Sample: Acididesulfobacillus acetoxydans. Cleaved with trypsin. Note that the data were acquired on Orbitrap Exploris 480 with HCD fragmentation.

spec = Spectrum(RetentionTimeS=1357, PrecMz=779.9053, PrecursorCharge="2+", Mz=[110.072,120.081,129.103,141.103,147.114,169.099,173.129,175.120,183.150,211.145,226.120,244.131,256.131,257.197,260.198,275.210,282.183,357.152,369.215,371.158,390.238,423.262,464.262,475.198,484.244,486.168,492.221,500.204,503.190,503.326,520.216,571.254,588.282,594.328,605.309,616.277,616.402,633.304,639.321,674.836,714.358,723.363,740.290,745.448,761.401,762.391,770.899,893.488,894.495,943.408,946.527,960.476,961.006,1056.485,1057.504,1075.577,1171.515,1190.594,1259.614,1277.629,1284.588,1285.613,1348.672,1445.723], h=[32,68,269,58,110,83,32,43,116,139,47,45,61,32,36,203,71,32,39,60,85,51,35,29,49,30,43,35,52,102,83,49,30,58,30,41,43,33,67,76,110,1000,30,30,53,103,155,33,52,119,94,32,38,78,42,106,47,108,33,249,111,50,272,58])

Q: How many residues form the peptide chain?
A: It has 14 residues.

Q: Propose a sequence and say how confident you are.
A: LPASDESNEILDKK
Match probability: 99%
Other candidates: nothing close

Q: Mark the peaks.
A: y13^2+ = 723.363 | y12 = 1348.672 | y1-H2O = 129.103 | y11 = 1277.629 | y2 = 275.210 | precursor-H2O^2+ = 770.899 | b2 = 211.145 | b9 = 943.408 | a2 = 183.150 | b12 = 1284.588 | y1 = 147.114 | y13-H2O^2+ = 714.358 | y10 = 1190.594 | y9 = 1075.577 | y4 = 503.326 | y8 = 946.527 | y3 = 390.238 | PA internal = 169.099 | b10 = 1056.485 | y12^2+ = 674.836 | b3 = 282.183 | y11^2+ = 639.321 | PAS internal = 256.131 | PASD internal = 371.158 | y13 = 1445.723 | PA-CO internal = 141.103 | b5 = 484.244 | DK internal = 244.131 | y5 = 616.402 | b4 = 369.215 | PASDE internal = 500.204 | y11-H2O = 1259.614 | y2-H2O = 257.197 | y6 = 745.448